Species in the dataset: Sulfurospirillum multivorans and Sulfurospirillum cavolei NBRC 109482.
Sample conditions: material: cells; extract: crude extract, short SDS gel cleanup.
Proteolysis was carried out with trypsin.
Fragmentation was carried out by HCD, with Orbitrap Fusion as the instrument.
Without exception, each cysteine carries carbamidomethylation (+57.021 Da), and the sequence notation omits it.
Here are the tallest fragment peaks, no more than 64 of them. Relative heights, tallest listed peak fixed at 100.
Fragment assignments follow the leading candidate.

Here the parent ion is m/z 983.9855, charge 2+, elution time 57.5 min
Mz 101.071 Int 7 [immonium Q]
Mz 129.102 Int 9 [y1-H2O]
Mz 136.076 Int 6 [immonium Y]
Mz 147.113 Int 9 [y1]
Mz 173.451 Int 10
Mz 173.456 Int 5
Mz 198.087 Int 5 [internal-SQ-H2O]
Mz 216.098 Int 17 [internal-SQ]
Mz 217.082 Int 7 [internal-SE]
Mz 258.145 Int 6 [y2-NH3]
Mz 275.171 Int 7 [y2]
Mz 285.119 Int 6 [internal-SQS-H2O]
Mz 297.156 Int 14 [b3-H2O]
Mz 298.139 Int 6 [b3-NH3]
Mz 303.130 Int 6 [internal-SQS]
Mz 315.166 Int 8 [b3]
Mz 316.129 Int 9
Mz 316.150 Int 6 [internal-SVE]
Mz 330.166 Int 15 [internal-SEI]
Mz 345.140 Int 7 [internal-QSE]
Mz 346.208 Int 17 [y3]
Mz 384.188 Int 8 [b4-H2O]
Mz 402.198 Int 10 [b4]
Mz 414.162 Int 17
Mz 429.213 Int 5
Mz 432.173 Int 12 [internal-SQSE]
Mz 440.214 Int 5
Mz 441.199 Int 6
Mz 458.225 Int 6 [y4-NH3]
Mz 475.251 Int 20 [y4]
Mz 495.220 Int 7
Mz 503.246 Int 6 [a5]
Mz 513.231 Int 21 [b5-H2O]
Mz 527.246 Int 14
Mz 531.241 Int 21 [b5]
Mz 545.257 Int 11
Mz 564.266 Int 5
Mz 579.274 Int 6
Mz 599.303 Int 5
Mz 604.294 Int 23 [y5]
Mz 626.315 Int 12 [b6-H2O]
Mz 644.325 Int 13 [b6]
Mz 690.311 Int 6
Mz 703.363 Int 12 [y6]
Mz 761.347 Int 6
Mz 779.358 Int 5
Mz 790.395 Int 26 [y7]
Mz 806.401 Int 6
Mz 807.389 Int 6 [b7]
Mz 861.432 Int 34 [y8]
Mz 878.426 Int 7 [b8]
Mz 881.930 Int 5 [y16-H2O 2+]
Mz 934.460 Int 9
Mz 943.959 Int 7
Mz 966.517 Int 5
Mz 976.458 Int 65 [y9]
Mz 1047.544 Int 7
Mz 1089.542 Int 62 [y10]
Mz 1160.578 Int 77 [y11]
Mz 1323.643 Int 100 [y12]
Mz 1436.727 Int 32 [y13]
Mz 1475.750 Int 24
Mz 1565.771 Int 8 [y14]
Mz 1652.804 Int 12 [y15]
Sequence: VSQSEIYALDASVEEAQK - 99%
Monoisotopic mass: 1965.9531 Da
Precursor mass error: +1.7 ppm
Intensity explained: 81%
Protein match: Chorismate synthase (aroC, A0AA86E0H7)
Taxon: Sulfurospirillum multivorans
Order not shown by the fragments: V1-Q3